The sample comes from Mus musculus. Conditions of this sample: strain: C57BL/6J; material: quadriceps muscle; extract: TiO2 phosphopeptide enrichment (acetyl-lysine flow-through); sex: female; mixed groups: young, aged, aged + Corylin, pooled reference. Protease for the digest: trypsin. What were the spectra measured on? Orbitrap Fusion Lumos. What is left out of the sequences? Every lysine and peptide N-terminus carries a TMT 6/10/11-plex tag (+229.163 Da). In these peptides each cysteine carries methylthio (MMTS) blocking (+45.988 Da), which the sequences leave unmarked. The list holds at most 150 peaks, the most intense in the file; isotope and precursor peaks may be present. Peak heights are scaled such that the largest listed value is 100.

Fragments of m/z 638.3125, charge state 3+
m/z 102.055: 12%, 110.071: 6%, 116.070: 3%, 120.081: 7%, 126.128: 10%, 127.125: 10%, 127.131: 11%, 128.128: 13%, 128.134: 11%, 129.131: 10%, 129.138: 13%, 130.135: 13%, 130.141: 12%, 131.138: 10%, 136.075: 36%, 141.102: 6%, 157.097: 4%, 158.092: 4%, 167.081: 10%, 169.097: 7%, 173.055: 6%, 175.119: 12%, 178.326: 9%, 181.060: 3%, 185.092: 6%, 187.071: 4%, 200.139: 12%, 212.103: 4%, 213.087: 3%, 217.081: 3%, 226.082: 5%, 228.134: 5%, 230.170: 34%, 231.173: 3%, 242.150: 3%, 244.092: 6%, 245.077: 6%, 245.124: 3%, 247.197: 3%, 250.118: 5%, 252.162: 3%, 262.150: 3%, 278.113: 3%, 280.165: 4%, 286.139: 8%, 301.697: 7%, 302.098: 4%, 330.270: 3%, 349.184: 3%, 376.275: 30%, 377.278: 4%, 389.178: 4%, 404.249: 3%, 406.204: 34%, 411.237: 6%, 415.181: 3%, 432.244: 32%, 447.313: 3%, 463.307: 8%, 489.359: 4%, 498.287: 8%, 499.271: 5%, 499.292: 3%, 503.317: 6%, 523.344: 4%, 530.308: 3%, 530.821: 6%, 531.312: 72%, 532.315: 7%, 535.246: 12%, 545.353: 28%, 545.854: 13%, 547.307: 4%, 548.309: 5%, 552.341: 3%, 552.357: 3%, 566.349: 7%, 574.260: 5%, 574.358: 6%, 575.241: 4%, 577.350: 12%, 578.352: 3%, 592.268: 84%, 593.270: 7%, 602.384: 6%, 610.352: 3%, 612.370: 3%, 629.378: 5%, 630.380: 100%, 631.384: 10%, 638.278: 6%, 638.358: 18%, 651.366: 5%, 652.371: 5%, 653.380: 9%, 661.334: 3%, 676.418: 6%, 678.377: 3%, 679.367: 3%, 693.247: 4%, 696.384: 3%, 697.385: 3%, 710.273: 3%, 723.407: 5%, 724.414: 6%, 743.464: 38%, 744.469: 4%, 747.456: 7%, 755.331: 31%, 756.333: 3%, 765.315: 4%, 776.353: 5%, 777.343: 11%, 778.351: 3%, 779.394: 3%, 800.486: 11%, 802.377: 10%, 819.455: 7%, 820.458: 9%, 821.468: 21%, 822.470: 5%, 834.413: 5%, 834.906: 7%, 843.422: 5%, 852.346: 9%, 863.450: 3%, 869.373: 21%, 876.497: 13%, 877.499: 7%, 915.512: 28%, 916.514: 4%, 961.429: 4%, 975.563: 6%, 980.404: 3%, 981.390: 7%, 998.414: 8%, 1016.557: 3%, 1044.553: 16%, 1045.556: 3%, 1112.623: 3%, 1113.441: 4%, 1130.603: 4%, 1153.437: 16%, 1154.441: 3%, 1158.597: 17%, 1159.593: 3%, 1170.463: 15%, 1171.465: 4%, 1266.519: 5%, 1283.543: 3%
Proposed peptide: W[+15.9949]VVIGDENYGEGSSR
Estimated confidence: high, 90%
Alternatives: nothing close
Calculated monoisotopic mass: 1911.9166 Da
Precursor mass error: -0.5 ppm
Share of listed intensity explained: 65%
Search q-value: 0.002
Annotated peaks: b3 at 630.380 | y6 at 592.268 | b2 at 531.312 | b4 at 743.464 | immonium Y at 136.075 | tag ion at 230.170 | y4 at 406.204 | b1 at 432.244 | y7 at 755.331 | b6 at 915.512 | y8 at 869.373 | b8 at 1158.597 | y11-NH3 at 1153.437 | b7 at 1044.553 | y11 at 1170.463 | reporter ion at 129.138 | reporter ion at 128.128 | reporter ion at 130.135 | reporter ion at 130.141 | y5 at 535.246 | y1 at 175.119 | immonium E at 102.055 | reporter ion at 128.134 | b5 at 800.486 | reporter ion at 127.131 | reporter ion at 129.131 | reporter ion at 126.128 | reporter ion at 127.125 | reporter ion at 131.138 | b3 iso1 at 631.384 | y8-NH3 at 852.346 | y9 at 998.414 | internal IGD at 286.139 | y6 iso1 at 593.270 | y9-NH3 at 981.390 | b2 iso1 at 532.315 | internal EN at 244.092 | a3 at 602.384 | a2 at 503.317 | internal DE at 245.077 | internal GD at 173.055 | y6-H2O at 574.260 | internal NY-CO at 250.118 | internal EN-H2O at 226.082 | y12-NH3 at 1266.519 | y11 iso1 at 1171.465 | b6 iso1 at 916.514 | internal GDE at 302.098 | b4 iso1 at 744.469 | internal GE at 187.071 | y1-NH3 at 158.092 | y10 at 1113.441 | y6-NH3 at 575.241 | a8 at 1130.603 | y4-NH3 at 389.178 | y9-H2O at 980.404 | y2 at 262.150 | y2-NH3 at 245.124 | y7 iso1 at 756.333 | internal NY at 278.113 | b8 iso1 at 1159.593 | b7 iso1 at 1045.556 | y3 at 349.184 | y11-NH3 iso1 at 1154.441 | a7 at 1016.557 | a1 at 404.249 | y12 at 1283.543 | internal DE-CO at 217.081 | b3-H2O at 612.370 | internal IGDE at 415.181 | tag ion iso1 at 231.173